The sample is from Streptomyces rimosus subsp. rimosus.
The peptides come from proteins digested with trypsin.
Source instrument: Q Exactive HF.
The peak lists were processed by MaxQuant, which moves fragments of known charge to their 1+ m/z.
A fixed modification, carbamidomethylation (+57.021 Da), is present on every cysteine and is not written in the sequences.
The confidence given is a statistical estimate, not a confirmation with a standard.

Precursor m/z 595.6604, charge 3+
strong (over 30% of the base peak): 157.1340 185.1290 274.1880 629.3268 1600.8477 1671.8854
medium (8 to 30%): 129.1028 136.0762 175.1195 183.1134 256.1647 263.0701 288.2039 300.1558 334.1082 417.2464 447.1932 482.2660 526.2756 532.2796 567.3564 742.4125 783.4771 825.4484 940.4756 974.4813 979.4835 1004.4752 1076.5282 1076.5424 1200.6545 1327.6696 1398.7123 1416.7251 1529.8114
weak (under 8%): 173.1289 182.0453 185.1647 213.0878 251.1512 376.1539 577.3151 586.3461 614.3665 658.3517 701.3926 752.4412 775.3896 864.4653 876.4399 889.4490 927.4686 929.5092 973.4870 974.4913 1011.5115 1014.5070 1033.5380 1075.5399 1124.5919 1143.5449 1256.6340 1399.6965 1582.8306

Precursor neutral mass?
By the relation M = (m/z − 1.00728) × 3, M is 1783.959 Da.

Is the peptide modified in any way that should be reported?
None.

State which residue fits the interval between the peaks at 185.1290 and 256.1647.
The gap equals 71.0357 and corresponds to alanine (A), which has a residue mass of 71.0371.

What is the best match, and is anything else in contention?
LAALTDRYELLHDVR
P(correct): 99%
Could also be: none close

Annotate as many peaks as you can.
y1+ (175.12), y2+ (274.19), y4+ (526.28), y6+ (752.44), y9+ (1200.65), y11+ (1416.73), y12+ (1529.81), y13+ (1600.85), y14+ (1671.89), b2+ (185.13), b3+ (256.16), b9+ (1033.54), y7-NH3+ (864.47), y11-H2O+ (1398.71), y11-NH3+ (1399.70), y13-H2O+ (1582.83), a2+ (157.13), internal-LH (251.15), immonium Y (136.08)

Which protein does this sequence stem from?
Putrescine aminotransferase (patA1, A0ABY3YVX3), residues 338 to 352.

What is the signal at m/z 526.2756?
m/z 526.2756 corresponds to y4+, i.e. the last 4 residues (HDVR), charge 1+.

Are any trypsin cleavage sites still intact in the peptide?
1: after R7.

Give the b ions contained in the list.
b2, b3 and b9.